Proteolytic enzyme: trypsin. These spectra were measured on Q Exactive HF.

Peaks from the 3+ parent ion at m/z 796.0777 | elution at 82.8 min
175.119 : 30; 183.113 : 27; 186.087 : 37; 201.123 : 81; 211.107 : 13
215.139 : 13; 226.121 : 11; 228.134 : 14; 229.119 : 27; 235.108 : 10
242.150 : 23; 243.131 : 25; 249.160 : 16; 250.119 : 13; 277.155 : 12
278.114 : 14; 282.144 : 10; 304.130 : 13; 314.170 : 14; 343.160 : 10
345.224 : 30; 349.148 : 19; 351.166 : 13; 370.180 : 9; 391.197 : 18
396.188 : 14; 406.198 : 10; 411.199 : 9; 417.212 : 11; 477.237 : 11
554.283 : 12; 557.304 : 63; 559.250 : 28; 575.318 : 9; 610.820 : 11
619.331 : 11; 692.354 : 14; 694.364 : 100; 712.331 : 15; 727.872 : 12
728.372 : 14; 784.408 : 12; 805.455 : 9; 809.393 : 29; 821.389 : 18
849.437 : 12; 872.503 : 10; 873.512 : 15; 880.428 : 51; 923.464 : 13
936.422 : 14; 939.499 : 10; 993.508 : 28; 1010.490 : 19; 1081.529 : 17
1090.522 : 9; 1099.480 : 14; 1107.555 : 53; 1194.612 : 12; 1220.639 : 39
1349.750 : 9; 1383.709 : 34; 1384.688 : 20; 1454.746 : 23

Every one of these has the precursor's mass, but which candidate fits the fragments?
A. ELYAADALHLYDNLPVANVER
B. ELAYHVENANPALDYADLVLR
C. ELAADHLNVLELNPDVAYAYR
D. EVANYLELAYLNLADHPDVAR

D - EVANYLELAYLNLADHPDVAR.

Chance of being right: 90%
Peak annotations: 175.119: y1 | 345.224: y3 | 557.304: y5 | 694.364: y6 | 809.393: y7 | 880.428: y8 | 993.508: y9 | 1107.555: y10 | 554.283: y10²⁺ | 1220.639: y11 | 610.820: y11²⁺ | 1383.709: y12 | 692.354: y12²⁺ | 1454.746: y13 | 727.872: y13²⁺ | 784.408: y14²⁺ | 229.119: b2 | 1090.522: y10-NH3 | 211.107: b2-H2O | 282.144: b3-H2O | 396.188: b4-H2O | 559.250: b5-H2O | 201.123: a2 | 186.087: internal-AN | 228.134: internal-LN | 235.108: internal-AY | 249.160: internal-YL-CO | 250.119: internal-NY-CO | 277.155: internal-YL | 278.114: internal-NY | 314.170: internal-ELA | 349.148: internal-ANY | 391.197: internal-NYL | 406.198: internal-YLE | 477.237: internal-ELAY | 728.372: y13²⁺ iso1